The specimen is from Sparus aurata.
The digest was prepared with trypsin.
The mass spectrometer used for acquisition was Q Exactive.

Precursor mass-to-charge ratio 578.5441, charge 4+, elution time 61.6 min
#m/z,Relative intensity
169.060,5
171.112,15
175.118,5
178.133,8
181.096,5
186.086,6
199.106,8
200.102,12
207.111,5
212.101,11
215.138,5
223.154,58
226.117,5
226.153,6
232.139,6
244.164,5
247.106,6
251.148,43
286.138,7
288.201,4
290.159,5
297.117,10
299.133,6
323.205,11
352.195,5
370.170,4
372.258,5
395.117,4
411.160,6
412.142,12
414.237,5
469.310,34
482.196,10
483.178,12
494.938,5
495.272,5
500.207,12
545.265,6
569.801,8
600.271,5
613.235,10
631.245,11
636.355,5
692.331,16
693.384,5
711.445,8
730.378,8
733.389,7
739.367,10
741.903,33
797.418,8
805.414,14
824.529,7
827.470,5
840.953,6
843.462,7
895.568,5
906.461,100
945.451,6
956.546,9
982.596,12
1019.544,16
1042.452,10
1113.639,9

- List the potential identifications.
  QGQDAMPTPNSAMSALNKPPKK, almost certain

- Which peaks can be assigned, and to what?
  169.060,b2-NH3
171.112,int. PT-CO
181.096,int. PT-H2O
186.086,b2
199.106,int. PT
212.101,int. PN
226.153,int. KP
297.117,b3-NH3
299.133,int. PNS
323.205,int. KPP
370.170,int. PNSA
372.258,y3
411.160,b4-H2O
412.142,b4-NH3
469.310,y4
482.196,b5-H2O
483.178,b5-NH3
494.938,y14^3
495.272,y14^3 iso1
500.207,b5
613.235,b6-H2O
631.245,b6
636.355,y12^2
693.384,y13^2
711.445,y6
733.389,y14-NH3^2
741.903,y14^2
824.529,y7
840.953,y16^2
895.568,y8
982.596,y9
1113.639,y10

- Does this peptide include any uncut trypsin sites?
  Missed after K21; count 1.

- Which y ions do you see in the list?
  y3, y4, y6, y7, y8, y9, y10, y12, y13, y14 and y16.